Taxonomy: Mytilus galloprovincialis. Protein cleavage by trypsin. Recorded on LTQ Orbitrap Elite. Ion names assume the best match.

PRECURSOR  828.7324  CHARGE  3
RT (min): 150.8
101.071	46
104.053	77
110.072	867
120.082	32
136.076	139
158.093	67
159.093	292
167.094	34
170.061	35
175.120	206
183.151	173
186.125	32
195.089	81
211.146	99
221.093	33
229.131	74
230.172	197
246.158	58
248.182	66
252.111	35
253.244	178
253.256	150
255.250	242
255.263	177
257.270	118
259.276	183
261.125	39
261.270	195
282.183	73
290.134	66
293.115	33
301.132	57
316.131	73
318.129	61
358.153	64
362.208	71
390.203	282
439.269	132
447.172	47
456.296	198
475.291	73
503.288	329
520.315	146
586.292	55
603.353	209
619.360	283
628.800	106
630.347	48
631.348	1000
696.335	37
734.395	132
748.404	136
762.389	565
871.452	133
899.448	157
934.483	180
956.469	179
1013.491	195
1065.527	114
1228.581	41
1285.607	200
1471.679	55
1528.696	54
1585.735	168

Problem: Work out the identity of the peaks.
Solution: y_1 (175.120) | y_2 (246.158) | y_4 (456.296) | y_5 (619.360) | y_6 (748.404) | y_7 (934.483) | y_8 (1065.527) | y_9 (1228.581) | y_10 (1285.607) | y_11 (1471.679) | y_13 (1585.735) | b_1 (390.203) | b_2 (503.288) | b_3 (631.348) | b_4 (762.389) | b_5 (899.448) | b_6 (956.469) | b_7 (1013.491) | b_9++ (628.800) | y_1-NH3 (158.093) | y_2-NH3 (229.131) | y_4-NH3 (439.269) | a_1 (362.208) | a_2 (475.291) | a_3 (603.353) | a_4 (734.395) | a_5 (871.452) | internal HG-CO (167.094) | internal PI-CO (183.151) | internal HG (195.089) | internal PI (211.146) | internal GY (221.093) | internal HGG (252.111) | internal YP (261.125) | internal PIA (282.183) | internal MW-CO (290.134) | internal EY (293.115) | internal GGW (301.132) | internal WE (316.131) | internal MW (318.129) | internal GGWG (358.153) | internal MWE (447.172) | immonium Q (101.071) | immonium M (104.053) | immonium H (110.072) | immonium Y (136.076) | immonium W (159.093) | whole tag (230.172)

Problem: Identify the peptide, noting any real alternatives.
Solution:
- [TMT6plex]-C[Carbamidomethyl]LQMHGGWGYMWEYPIAR (firm)

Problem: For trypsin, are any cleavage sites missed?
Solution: It has none.

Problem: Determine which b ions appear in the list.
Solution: b1, b2, b3, b4, b5, b6, b7 and b9.

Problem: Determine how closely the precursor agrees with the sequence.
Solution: Theory gives m/z 828.7253; the error is then +8.6 ppm.